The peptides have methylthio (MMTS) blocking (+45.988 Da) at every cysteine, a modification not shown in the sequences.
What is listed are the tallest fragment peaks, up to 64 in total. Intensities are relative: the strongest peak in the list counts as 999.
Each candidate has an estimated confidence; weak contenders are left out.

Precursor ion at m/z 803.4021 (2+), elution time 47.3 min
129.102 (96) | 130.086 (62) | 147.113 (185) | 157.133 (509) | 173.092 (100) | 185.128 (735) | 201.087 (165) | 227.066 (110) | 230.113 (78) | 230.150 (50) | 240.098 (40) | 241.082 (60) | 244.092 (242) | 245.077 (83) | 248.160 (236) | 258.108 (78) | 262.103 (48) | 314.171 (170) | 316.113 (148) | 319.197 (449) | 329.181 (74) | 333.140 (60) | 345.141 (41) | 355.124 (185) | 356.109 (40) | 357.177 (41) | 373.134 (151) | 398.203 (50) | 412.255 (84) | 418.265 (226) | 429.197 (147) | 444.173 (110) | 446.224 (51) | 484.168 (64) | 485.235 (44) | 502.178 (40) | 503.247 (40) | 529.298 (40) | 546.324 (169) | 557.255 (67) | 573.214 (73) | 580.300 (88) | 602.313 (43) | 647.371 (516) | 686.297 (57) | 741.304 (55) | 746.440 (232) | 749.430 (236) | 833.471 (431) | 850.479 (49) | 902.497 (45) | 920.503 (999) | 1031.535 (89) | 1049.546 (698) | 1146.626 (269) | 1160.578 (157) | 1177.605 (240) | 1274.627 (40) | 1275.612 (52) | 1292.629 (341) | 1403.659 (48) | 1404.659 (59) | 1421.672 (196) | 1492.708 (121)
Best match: IAEDQESSVTQVATK (0.99)
Molecular formula: C66H112N18O28 | Calculated monoisotopic mass: 1604.7893 Da | Matched intensity: 88% | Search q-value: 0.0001 | Neutral mass: 1604.790 Da
Interpreted peaks: 147.113: y1 +K, 248.160: y2 +T, 319.197: y3 +A, 418.265: y4 +V, 546.324: y5 +Q, 647.371: y6 +T, 746.440: y7 +V, 833.471: y8 +S, 920.503: y9 +S, 1049.546: y10 +E, 1177.605: y11 +Q, 1292.629: y12 +D, 1421.672: y13 +E, 1492.708: y14 +A, 185.128: b2 +IA, 314.171: b3 +E, 429.197: b4 +D, 557.255: b5 +Q, 686.297: b6 +E, 129.102: y1-H2O, 130.086: y1-NH3, 230.150: y2-H2O, 529.298: y5-NH3, 902.497: y9-H2O, 1031.535: y10-H2O, 1160.578: y11-NH3, 580.300: y11-H2O++, 1274.627: y12-H2O, 1275.612: y12-NH3, 1403.659: y13-H2O, 1404.659: y13-NH3, 157.133: a2, 173.092: internal AT, 201.087: internal AE, 227.066: internal ED-H2O, 230.113: internal TQ, 240.098: internal QE-H2O, 244.092: internal DQ, 245.077: internal ED, 258.108: internal QE, 316.113: internal AED, 329.181: internal VTQ, 345.141: internal QES, 355.124: internal EDQ-H2O, 373.134: internal EDQ, 444.173: internal AEDQ, 502.178: internal EDQE

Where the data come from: Species sampled: Marchantia polymorpha. Protease used: trypsin. Setup: Orbitrap Exploris 480, HCD.